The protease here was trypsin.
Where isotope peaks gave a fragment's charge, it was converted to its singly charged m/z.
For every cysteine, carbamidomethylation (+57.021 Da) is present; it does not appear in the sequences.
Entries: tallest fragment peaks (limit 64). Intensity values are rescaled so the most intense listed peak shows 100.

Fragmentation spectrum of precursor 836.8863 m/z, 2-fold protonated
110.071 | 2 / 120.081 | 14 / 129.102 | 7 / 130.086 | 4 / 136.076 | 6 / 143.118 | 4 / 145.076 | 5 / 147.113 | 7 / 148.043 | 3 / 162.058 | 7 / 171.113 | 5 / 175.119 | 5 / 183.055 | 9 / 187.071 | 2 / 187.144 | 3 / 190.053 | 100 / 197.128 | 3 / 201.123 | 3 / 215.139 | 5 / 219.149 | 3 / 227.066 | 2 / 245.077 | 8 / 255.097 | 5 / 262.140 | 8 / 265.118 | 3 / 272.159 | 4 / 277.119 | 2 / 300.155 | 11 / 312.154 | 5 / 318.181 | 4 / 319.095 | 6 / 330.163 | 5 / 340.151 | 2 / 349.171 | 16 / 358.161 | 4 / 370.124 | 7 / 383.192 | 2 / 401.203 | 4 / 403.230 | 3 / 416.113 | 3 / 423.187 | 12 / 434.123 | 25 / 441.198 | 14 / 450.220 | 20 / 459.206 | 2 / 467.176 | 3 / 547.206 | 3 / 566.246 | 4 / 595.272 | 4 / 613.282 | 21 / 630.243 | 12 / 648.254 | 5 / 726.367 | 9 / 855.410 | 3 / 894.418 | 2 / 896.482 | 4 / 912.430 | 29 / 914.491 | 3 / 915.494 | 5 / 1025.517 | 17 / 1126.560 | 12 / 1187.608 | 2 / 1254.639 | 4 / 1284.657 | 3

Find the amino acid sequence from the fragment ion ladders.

Precursor m/z = 836.8863, charge = 2+, neutral mass = 1671.758 Da.

y series, read from the C-terminus, beginning at water plus a proton (19.018):
y1 147.113: +128.095 = K
y2 262.140: +115.027 = D
y3 349.171: +87.031 = S
y4 450.220: +101.049 = T
y5 613.282: +163.062 = Y
y6 726.367: +113.085 = L/I
y7 855.410: +129.043 = E
y8 912.430: +57.020 = G
y9 1025.517: +113.087 = L/I
y10 1126.560: +101.043 = T
Last y -> MH+ (whole peptide): 546.21 = residues not identified by this step

Start at 1.007 (a proton) and follow the b series from the N-terminus:
b1 190.053: +189.046 = M(+15.99) with the terminal +42.01
b2 319.095: +129.042 = E
b3 434.123: +115.028 = D
b4 547.206: +113.083 = L/I
b5 648.254: +101.048 = T

Peptide: (+42.01)-M(+15.99)EDLTIGEIYTSDK | calculated mass: 1671.755 Da. The mass differences alone cannot distinguish L from I.

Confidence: confident
Ions assigned: 147.113 -> y1, 262.140 -> y2, 349.171 -> y3, 450.220 -> y4, 613.282 -> y5, 726.367 -> y6, 855.410 -> y7, 912.430 -> y8, 1025.517 -> y9, 1126.560 -> y10, 190.053 -> b1, 319.095 -> b2, 434.123 -> b3, 547.206 -> b4, 648.254 -> b5, 129.102 -> y1-H2O, 130.086 -> y1-NH3, 595.272 -> y5-H2O, 894.418 -> y8-H2O, 255.097 -> b2-CH4SO, 370.124 -> b3-CH4SO, 416.113 -> b3-H2O, 630.243 -> b5-H2O, 162.058 -> a1, 143.118 -> int(IG-CO), 171.113 -> int(IG), 187.071 -> int(GE), 187.144 -> int(LT-CO), 197.128 -> int(LT-H2O), 215.139 -> int(LT), 227.066 -> int(ED-H2O), 245.077 -> int(ED), 265.118 -> int(YT), 272.159 -> int(TIG), 300.155 -> int(IGE), 312.154 -> int(DLT-H2O), 330.163 -> int(DLT), 340.151 -> int(EDL-H2O), 358.161 -> int(EDL), 401.203 -> int(TIGE), 459.206 -> int(EDLT), 467.176 -> int(YTSD), 136.076 -> imm. Y